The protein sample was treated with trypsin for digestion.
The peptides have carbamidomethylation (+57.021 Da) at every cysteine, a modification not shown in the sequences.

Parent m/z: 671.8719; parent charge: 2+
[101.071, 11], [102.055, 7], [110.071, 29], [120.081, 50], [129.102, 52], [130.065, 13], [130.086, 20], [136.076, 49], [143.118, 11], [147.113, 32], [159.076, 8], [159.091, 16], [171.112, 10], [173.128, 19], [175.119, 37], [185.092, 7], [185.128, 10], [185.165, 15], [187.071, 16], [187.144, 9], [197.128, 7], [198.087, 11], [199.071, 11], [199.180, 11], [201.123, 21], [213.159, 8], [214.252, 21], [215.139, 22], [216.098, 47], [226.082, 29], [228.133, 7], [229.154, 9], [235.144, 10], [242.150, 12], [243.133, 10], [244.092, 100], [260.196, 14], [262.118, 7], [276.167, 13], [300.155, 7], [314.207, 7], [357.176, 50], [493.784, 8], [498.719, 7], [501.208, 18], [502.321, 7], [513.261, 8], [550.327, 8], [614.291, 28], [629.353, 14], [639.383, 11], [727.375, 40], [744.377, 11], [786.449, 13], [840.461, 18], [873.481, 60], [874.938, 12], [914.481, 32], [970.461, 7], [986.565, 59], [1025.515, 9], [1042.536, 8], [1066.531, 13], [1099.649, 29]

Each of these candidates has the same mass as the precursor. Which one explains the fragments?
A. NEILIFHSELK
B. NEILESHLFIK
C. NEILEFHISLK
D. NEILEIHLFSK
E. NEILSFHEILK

Answer E: NEILSFHEILK.

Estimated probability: 0.99
Assigned peaks:
mz,ion
102.055,immonium E
110.071,immonium H
120.081,immonium F
129.102,y_1-18
130.086,y_1-17
147.113,y_1
173.128,internal LS-28
201.123,internal LS
215.139,internal EI-28
216.098,a_2
226.082,b_2-18
243.133,internal EI
244.092,b_2
260.196,y_2
314.207,internal ILS
357.176,b_3
493.784,y_8^2
501.208,internal SFHE
502.321,y_4
550.327,y_9^2
639.383,y_5
786.449,y_6
873.481,y_7
970.461,b_8
986.565,y_8
1099.649,y_9